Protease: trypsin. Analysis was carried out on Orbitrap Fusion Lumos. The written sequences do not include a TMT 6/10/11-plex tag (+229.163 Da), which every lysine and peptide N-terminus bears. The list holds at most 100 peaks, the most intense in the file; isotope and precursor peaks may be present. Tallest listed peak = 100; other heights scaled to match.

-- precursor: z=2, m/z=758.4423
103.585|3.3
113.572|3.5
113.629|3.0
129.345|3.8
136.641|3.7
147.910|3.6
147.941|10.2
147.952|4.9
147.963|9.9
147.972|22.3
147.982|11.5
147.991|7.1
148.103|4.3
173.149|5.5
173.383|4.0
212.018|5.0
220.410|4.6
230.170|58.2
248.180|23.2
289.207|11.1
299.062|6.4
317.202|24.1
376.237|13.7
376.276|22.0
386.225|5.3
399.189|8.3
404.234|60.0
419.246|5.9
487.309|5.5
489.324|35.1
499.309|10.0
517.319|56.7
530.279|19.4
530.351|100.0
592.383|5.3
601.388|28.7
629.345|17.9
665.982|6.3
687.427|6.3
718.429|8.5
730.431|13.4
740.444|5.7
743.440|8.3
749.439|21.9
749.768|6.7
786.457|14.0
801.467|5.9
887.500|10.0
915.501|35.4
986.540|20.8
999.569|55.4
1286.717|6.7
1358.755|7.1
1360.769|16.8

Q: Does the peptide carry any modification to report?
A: No reportable modification.

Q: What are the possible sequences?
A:
1. SSLPTAEAPGK (prob. 0.99)

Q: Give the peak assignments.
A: intact tag (230.170), a1 (289.207), b1 (317.202), a2 (376.237), y1 (376.276), b2-H2O (386.225), int. PTAE (399.189), b2 (404.234), a3 (489.324), b3-H2O (499.309), b3 (517.319), y3 (530.351), y4 (601.388), y5 (730.431), parent-H2O++ (749.439), b6 (786.457), y6 (801.467), a7 (887.500), b7 (915.501), b8 (986.540), y8 (999.569)

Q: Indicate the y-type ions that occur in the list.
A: y1, y3, y4, y5, y6 and y8.

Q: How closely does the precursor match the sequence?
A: -0.6 ppm, based on a calculated m/z of 758.4428.

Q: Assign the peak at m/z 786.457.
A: It is b6 at m/z 786.457: the first 6 residues (SSLPTA), charge 1+.

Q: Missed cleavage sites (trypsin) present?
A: It has none.